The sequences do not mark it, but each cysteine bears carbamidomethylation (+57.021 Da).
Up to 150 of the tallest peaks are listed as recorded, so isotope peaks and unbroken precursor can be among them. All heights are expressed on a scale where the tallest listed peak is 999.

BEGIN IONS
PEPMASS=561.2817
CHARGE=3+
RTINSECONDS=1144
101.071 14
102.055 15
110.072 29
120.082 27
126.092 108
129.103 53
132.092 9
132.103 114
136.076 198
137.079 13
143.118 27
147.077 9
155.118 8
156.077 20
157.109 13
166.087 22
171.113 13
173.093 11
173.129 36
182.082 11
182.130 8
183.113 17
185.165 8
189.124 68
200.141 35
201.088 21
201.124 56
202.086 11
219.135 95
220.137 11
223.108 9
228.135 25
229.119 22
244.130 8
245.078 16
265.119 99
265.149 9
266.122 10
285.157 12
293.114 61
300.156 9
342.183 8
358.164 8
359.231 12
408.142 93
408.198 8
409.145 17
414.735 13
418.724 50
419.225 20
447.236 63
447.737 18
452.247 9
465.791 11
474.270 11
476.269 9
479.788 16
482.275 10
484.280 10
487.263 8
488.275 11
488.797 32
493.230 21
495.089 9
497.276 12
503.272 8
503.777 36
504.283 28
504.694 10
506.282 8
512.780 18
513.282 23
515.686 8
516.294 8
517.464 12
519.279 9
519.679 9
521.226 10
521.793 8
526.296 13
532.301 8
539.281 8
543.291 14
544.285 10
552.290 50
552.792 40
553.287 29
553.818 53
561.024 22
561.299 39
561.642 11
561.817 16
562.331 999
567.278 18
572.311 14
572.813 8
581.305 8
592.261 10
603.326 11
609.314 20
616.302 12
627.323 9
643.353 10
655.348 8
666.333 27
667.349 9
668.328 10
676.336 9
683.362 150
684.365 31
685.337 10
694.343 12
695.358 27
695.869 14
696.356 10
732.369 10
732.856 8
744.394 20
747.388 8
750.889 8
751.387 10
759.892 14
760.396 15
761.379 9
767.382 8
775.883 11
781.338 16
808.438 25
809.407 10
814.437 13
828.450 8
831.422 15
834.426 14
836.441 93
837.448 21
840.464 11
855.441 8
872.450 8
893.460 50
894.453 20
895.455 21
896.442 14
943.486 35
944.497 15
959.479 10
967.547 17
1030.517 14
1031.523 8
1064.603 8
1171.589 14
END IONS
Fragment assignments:
132.10 y1
219.14 y2
747.39 y7
834.43 y8
581.31 y11^2+
695.36 y13^2+
759.89 y14^2+
293.11 b2
408.14 b3
521.23 b4
592.26 b5
732.37 b13^2+
775.88 b14^2+
201.12 y2-H2O
572.31 y11-H2O^2+
750.89 y14-H2O^2+
751.39 y14-NH3^2+
265.12 a2
493.23 a4
300.16 int DIA
358.16 int EDI
101.07 imm(Q)
102.06 imm(E)
136.08 imm(Y)
137.08 imm(Y) isotope
220.14 y2 isotope
266.12 a2 isotope
409.15 b3 isotope
572.81 y11-H2O^2+ isotope
760.40 y14^2+ isotope
Shortlist:
#1 YEDIAQKSKAEAESL (confidence 99%)
Modifications: none; Monoisotopic mass: 1680.8206 Da; Bond coverage: 9 of 14; Protein: Keratin, type II cytoskeletal 1 (KRT1, P04264); Position in protein: 358-372; Organism: Homo sapiens; Measured neutral mass: 1680.823 Da

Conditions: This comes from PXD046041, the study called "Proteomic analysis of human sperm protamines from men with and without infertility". Biological source: Homo sapiens. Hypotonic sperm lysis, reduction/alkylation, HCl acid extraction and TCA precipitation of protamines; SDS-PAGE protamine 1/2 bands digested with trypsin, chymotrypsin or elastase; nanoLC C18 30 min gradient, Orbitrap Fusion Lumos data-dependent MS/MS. Conditions of this sample: material: sperm; extract: acid-extracted protamines, gel bands of protamine 1 and 2. Proteins were cut into peptides with chymotrypsin. Data acquired on Orbitrap Fusion Lumos.